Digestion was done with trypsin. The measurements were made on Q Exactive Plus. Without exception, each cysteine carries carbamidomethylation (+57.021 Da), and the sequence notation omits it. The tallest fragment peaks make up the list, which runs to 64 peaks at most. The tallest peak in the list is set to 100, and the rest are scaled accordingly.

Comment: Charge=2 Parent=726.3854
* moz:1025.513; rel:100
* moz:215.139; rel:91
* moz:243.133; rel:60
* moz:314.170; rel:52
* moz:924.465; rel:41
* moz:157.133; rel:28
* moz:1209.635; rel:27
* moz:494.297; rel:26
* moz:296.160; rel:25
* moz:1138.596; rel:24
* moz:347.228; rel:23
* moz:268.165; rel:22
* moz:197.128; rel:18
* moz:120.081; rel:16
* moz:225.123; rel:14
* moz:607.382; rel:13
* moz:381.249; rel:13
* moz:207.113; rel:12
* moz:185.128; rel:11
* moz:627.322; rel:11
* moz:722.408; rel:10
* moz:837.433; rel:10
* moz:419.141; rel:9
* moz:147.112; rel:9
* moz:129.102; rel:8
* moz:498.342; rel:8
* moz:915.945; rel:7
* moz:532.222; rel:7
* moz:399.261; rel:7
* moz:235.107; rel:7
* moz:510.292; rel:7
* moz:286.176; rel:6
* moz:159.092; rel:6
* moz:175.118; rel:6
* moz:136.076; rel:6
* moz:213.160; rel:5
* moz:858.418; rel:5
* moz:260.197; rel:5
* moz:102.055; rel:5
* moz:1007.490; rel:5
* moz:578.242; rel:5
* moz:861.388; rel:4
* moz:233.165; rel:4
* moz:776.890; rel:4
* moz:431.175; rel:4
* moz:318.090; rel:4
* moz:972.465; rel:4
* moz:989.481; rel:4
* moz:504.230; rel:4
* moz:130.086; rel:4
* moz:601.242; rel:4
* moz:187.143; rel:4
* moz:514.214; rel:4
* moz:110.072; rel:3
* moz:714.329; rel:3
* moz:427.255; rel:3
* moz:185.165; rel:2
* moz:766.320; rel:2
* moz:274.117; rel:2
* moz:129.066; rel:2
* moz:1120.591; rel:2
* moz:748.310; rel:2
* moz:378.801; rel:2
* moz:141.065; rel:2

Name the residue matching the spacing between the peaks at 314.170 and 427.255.
The residue matching the gap of 113.085 is leucine or isoleucine (L/I), residue mass 113.084.

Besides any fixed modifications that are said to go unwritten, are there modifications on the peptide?
No.

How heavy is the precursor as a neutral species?
1450.756 Da, i.e. (m/z − 1.00728) × 2.

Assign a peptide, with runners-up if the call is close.
  ELAITSDDIFSLK, 0.99

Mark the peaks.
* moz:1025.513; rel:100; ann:y9
* moz:215.139; rel:91; ann:a2
* moz:243.133; rel:60; ann:b2
* moz:314.170; rel:52; ann:b3
* moz:924.465; rel:41; ann:y8
* moz:157.133; rel:28; ann:internal-LA-CO
* moz:1209.635; rel:27; ann:y11
* moz:494.297; rel:26; ann:y4
* moz:296.160; rel:25; ann:b3-H2O
* moz:1138.596; rel:24; ann:y10
* moz:347.228; rel:23; ann:y3
* moz:268.165; rel:22; ann:unassigned
* moz:197.128; rel:18; ann:unassigned
* moz:120.081; rel:16; ann:immonium F
* moz:225.123; rel:14; ann:b2-H2O
* moz:607.382; rel:13; ann:y5
* moz:381.249; rel:13; ann:unassigned
* moz:207.113; rel:12; ann:internal-FS-CO
* moz:185.128; rel:11; ann:internal-LA
* moz:627.322; rel:11; ann:unassigned
* moz:722.408; rel:10; ann:y6
* moz:837.433; rel:10; ann:y7
* moz:419.141; rel:9; ann:internal-TSDD
* moz:147.112; rel:9; ann:y1
* moz:129.102; rel:8; ann:y1-H2O
* moz:498.342; rel:8; ann:unassigned
* moz:915.945; rel:7; ann:unassigned
* moz:532.222; rel:7; ann:unassigned
* moz:399.261; rel:7; ann:a4
* moz:235.107; rel:7; ann:internal-FS
* moz:510.292; rel:7; ann:b5-H2O
* moz:286.176; rel:6; ann:a3
* moz:159.092; rel:6; ann:unassigned
* moz:175.118; rel:6; ann:unassigned
* moz:136.076; rel:6; ann:unassigned
* moz:213.160; rel:5; ann:unassigned
* moz:858.418; rel:5; ann:unassigned
* moz:260.197; rel:5; ann:y2
* moz:102.055; rel:5; ann:a1
* moz:1007.490; rel:5; ann:unassigned
* moz:578.242; rel:5; ann:unassigned
* moz:861.388; rel:4; ann:unassigned
* moz:233.165; rel:4; ann:unassigned
* moz:776.890; rel:4; ann:unassigned
* moz:431.175; rel:4; ann:internal-SDDI
* moz:318.090; rel:4; ann:internal-SDD
* moz:972.465; rel:4; ann:unassigned
* moz:989.481; rel:4; ann:unassigned
* moz:504.230; rel:4; ann:unassigned
* moz:130.086; rel:4; ann:y1-NH3
* moz:601.242; rel:4; ann:unassigned
* moz:187.143; rel:4; ann:unassigned
* moz:514.214; rel:4; ann:unassigned
* moz:110.072; rel:3; ann:unassigned
* moz:714.329; rel:3; ann:unassigned
* moz:427.255; rel:3; ann:b4
* moz:185.165; rel:2; ann:unassigned
* moz:766.320; rel:2; ann:unassigned
* moz:274.117; rel:2; ann:unassigned
* moz:129.066; rel:2; ann:unassigned
* moz:1120.591; rel:2; ann:y10-H2O
* moz:748.310; rel:2; ann:unassigned
* moz:378.801; rel:2; ann:unassigned
* moz:141.065; rel:2; ann:unassigned

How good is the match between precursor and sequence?
A theoretical m/z of 726.3850 puts the error at +0.5 ppm.